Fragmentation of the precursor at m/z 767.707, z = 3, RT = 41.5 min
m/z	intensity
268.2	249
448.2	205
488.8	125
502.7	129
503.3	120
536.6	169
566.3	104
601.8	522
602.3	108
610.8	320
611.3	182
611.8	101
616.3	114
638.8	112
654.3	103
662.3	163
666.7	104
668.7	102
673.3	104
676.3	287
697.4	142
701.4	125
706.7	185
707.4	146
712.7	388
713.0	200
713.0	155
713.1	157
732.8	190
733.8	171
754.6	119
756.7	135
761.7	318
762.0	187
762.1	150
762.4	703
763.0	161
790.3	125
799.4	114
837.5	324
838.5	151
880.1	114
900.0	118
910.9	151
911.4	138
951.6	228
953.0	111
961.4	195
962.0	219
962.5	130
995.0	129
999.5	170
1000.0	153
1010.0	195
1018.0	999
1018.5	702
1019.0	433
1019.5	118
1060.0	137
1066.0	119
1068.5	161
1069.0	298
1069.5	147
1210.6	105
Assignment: TAMDNASKNASEMIDKLTLTF (0.99)
Modified residues: none
Monoisotopic mass: 2300.1028 Da
Backbone bonds with an ion: 10 of 20
Protein's organism: Homo sapiens
Cleavage: one end was not made by the enzyme
Residues whose order the peaks leave open: T1-M3, D4-A10, M13-I14, K16-L17
Peak assignments: 837.5 is y7, 1210.6 is y10, 999.5 is y18++, 502.7 is b10++, 610.8 is b12++, 790.3 is b15++, 910.9 is b17++, 962.0 is b18++, 1018.0 is b19++, 1069.0 is b20++, 712.7 is b20+++, 601.8 is b12-H2O++ or b17-H2O+++, 732.8 is b14++ or y13-H2O++, 761.7 is precursor-H2O+++, 838.5 is y7 13C

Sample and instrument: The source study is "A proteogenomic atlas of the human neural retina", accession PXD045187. Origin (species): Homo sapiens. The sample: material: neural retina; clinical group: healthy (no visual impairment). Cleaved with chymotrypsin. Analysis was carried out on timsTOF Pro 2. Fragment masses are of low resolution, good to about 0.5 m/z.